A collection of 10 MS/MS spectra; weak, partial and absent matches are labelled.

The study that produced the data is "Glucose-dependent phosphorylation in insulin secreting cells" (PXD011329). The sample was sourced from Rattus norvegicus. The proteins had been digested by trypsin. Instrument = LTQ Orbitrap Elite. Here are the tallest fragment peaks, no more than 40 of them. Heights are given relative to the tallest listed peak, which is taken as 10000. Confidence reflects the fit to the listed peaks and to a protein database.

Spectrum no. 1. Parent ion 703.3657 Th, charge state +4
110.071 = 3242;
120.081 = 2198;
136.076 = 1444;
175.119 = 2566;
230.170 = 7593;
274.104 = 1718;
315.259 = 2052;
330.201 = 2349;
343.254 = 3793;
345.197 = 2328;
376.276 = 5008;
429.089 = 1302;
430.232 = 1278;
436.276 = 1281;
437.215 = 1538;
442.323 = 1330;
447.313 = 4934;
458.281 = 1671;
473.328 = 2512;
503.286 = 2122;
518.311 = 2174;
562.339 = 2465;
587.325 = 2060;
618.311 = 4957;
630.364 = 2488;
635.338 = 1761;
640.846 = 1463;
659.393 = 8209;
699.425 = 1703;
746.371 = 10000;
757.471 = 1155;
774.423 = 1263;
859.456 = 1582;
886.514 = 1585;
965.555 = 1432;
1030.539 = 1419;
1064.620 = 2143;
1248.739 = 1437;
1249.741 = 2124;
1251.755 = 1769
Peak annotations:
110.071: imm. H
230.170: intact tag
274.104: int(SDA)
315.259: a1
330.201: y4^2
343.254: b1
376.276: y1
437.215: int(LDAH)
447.313: y2
503.286: b2
562.339: y3
618.311: b3
640.846: y9^2
659.393: y4
746.371: b4
774.423: y5
859.456: b5
1030.539: y7
Matches:
1. (+229.16)-IC(+57.02)DQISDAVLDAHLQQDPDAK(+229.16) (confidence 99%)

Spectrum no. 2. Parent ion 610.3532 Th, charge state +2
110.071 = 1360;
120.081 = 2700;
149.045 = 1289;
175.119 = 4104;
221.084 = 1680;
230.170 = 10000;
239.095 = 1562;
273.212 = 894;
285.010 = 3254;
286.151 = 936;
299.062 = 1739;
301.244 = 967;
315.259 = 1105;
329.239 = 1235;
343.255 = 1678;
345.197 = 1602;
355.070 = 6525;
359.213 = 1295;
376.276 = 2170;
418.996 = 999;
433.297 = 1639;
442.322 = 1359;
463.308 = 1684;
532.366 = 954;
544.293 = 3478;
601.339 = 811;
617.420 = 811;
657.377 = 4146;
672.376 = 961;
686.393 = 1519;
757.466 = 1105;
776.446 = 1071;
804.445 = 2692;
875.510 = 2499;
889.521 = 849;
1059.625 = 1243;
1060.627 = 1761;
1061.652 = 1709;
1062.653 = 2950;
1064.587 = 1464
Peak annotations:
120.081: imm. F
175.119: y1
230.170: intact tag
286.151: y2-17
345.197: b1
544.293: b3
657.377: b4
776.446: a5
804.445: b5
875.510: y7
Matches:
1. (+229.16)-DAQLFIQR (confidence 99%)

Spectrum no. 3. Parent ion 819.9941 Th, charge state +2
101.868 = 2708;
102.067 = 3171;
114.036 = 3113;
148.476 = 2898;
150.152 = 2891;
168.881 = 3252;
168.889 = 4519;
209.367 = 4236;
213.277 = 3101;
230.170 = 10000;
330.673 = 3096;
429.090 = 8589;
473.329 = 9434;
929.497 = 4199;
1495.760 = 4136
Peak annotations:
230.170: intact tag
473.329: y2
Matches:
1. (+229.16)-RNPARAAAEPK(+229.16) (confidence 60%)

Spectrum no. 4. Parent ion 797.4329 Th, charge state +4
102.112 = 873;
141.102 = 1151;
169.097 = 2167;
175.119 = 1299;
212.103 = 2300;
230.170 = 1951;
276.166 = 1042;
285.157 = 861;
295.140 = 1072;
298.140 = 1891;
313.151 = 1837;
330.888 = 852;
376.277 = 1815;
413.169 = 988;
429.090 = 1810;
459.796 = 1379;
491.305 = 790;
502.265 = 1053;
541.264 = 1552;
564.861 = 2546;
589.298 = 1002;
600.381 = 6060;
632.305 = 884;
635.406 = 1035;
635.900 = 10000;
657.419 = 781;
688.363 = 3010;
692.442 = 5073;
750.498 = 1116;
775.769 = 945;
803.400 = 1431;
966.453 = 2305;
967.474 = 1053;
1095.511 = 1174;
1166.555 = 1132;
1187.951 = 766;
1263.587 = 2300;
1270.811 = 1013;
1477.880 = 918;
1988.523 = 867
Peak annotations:
141.102: int(PA-28)
169.097: int(PA)
175.119: y1
212.103: int(PN)
230.170: intact tag
276.166: y2
295.140: int(PNT-18)
298.140: int(PAE)
313.151: int(PNT)
413.169: int(DPAE)
459.796: b4^2
502.265: y4
541.264: int(PNTLD)
564.861: b6^2
589.298: y5
600.381: b7^2
632.305: y11^2
635.900: b8^2
688.363: y6
692.442: b9^2
750.498: b2
803.400: y7
966.453: y8
1095.511: y9
1166.555: y10
1263.587: y11
1270.811: b8
Matches:
1. (+229.16)-YK(+229.16)PAPLAALPNTLDPAEYDVSPETR (confidence 99%)

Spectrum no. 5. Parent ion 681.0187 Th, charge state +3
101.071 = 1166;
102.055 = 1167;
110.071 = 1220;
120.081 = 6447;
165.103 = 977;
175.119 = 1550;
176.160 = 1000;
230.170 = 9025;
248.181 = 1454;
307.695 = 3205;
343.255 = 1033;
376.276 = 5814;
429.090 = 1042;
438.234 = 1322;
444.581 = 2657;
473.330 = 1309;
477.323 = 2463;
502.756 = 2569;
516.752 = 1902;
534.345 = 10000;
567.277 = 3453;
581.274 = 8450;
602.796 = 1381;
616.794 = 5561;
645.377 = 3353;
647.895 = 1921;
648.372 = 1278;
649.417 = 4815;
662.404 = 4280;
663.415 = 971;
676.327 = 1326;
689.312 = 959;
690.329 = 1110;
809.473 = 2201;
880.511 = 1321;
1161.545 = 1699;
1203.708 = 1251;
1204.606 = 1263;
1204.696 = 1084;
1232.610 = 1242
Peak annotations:
101.071: imm. Q
102.055: imm. E
120.081: imm. F
230.170: intact tag
307.695: b3^2
376.276: y1
477.323: y2
516.752: b6^2
534.345: y3
581.274: b7^2
616.794: b8^2
645.377: y4-17
662.404: y4
690.329: b9^2
809.473: y5
880.511: y6
1161.545: b7
Matches:
1. (+229.16)-RLDEC(+57.02)EEAFQGTK(+229.16) (confidence 99%)

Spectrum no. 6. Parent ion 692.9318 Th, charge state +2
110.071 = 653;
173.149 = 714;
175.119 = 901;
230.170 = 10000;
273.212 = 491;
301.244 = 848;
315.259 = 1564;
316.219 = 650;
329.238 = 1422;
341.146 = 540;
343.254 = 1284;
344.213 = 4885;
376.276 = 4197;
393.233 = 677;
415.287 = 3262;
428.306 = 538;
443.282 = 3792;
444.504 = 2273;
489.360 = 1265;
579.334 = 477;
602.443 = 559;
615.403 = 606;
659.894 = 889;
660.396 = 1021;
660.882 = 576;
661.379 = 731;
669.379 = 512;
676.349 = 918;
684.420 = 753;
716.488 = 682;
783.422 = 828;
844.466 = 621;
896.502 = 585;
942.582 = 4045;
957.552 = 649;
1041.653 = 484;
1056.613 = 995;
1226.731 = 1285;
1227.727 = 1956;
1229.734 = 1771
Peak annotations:
230.170: intact tag
316.219: a1
341.146: int(PEN)
344.213: b1
376.276: y1
415.287: a2
443.282: b2
489.360: y2
602.443: y3
669.379: b4
684.420: precursor-17^2
716.488: y4
783.422: b5
896.502: b6
942.582: y6
1041.653: y7
Matches:
1. (+229.16)-NVPENLLK(+229.16) (confidence 99%)

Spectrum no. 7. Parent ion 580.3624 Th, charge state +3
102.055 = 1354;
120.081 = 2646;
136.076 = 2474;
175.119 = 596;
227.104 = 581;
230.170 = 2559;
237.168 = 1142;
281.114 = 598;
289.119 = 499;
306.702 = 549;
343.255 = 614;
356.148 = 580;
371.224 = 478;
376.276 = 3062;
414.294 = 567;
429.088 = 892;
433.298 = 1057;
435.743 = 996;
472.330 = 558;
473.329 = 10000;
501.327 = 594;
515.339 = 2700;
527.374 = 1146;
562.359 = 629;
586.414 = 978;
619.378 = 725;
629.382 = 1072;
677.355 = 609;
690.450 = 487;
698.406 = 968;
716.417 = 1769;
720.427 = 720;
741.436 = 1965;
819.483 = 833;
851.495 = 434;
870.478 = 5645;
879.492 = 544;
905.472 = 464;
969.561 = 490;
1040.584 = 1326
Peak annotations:
102.055: imm. E
227.104: int(PE)
230.170: intact tag
237.168: y2^2
343.255: b1
356.148: int(PEE)
376.276: y1
473.329: y2
515.339: b3
586.414: y3
741.436: b5
870.478: b6
1040.584: b8
Matches:
1. (+229.16)-LTAPEEVALLPK(+229.16) (confidence 99%)

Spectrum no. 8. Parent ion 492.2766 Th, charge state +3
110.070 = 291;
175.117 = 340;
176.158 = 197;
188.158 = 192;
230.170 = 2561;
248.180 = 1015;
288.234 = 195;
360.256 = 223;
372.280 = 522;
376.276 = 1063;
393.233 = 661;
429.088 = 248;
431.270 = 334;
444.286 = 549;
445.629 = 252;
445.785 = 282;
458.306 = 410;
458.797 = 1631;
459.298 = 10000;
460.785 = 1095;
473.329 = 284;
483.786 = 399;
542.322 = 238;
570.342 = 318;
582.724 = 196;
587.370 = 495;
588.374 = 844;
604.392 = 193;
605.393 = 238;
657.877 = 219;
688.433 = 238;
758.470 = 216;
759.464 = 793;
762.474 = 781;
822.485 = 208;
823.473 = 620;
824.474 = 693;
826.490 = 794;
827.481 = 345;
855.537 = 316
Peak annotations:
230.170: intact tag
376.276: y1
473.329: y2
Matches:
1. (+229.16)-SDTSTPPSPK(+229.16) (confidence 60%)

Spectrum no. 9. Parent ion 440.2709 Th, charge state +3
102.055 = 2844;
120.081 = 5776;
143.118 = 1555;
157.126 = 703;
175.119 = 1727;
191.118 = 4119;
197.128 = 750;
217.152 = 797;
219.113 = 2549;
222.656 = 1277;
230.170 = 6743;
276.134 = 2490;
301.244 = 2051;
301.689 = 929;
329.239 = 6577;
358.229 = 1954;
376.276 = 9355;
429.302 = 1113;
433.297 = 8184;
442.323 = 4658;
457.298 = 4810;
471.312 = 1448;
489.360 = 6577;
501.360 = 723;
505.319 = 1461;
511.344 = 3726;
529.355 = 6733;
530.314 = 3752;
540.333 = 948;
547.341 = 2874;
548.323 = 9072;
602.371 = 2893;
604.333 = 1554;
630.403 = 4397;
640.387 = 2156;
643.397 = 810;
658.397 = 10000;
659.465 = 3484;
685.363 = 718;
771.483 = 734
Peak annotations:
102.055: imm. E
217.152: y2^2
230.170: intact tag
376.276: y1
433.297: y2
530.314: y3-18
548.323: y3
771.483: b5
Matches:
1. (+229.16)-LEIVSDGK(+229.16) (confidence 80%)

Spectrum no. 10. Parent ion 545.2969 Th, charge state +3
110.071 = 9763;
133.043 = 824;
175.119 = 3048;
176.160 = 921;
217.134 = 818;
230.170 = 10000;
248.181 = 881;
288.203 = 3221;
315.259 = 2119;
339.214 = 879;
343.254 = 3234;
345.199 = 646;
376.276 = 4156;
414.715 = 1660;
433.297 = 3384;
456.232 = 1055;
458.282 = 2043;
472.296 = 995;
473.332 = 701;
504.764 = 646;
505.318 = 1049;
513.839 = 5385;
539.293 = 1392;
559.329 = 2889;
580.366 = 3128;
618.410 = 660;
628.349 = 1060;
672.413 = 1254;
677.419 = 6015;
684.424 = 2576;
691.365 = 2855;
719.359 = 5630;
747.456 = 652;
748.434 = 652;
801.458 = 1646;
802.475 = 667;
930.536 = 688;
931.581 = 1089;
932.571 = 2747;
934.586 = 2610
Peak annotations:
110.071: imm. H
133.043: imm. C(cam)
230.170: intact tag
315.259: a1
339.214: y4^2
343.254: b1
376.276: y1
433.297: y2
458.282: b2
539.293: precursor-18^3
559.329: b3
580.366: y3
677.419: y4
691.365: a4
719.359: b4
Matches:
1. (+229.16)-LDTC(+57.02)HTPFGK(+229.16) (confidence 99%)